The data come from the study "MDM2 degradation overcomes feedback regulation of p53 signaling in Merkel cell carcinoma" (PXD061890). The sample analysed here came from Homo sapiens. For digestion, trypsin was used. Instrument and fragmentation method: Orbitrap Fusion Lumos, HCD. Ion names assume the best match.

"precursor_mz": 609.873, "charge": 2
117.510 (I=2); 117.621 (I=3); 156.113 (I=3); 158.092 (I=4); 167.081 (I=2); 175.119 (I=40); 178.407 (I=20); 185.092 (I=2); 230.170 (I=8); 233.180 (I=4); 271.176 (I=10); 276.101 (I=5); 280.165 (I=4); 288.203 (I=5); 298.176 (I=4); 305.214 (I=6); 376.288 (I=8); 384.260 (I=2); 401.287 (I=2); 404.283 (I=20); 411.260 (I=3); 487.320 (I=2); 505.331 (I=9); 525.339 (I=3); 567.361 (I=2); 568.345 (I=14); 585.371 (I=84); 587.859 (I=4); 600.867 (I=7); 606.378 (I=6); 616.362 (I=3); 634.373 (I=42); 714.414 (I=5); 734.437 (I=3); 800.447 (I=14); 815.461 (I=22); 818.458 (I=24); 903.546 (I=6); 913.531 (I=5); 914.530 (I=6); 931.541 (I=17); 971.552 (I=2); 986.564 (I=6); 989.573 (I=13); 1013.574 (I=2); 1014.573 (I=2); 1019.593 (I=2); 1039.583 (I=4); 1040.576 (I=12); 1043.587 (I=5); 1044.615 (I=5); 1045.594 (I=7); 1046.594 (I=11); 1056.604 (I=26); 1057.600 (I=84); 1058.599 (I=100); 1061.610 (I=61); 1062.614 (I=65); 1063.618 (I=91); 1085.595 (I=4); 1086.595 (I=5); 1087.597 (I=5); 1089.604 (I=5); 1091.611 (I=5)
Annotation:
175.119	y1+
288.203	y2+
401.287	y3+
585.371	y5+
714.414	y6+
815.461	y7+
404.283	b1+
505.331	b2+
634.373	b3+
818.458	b5+
931.541	b6+
158.092	y1-NH3+
271.176	y2-NH3+
384.260	y3-NH3+
567.361	y5-H2O+
568.345	y5-NH3+
487.320	b2-H2O+
616.362	b3-H2O+
800.447	b5-H2O+
913.531	b6-H2O+
376.288	a1+
606.378	a3+
903.546	a6+
600.867	precursor-H2O++
280.165	int PSI-H2O
298.176	int PSI
411.260	int PSIL
305.214	intact tag
914.530	b6-H2O+ isotope
Sequence: [+304.2071]-VTEPSILR
Confidence: high
Alternatives: none found
Elemental formula: C48[13C]7H96N12[15N]2O16; Calculated monoisotopic mass: 1217.7304 Da; Intensity explained: 39%; Cleavages seen: 6 of 7; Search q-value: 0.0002; Order not shown by the fragments: P4-S5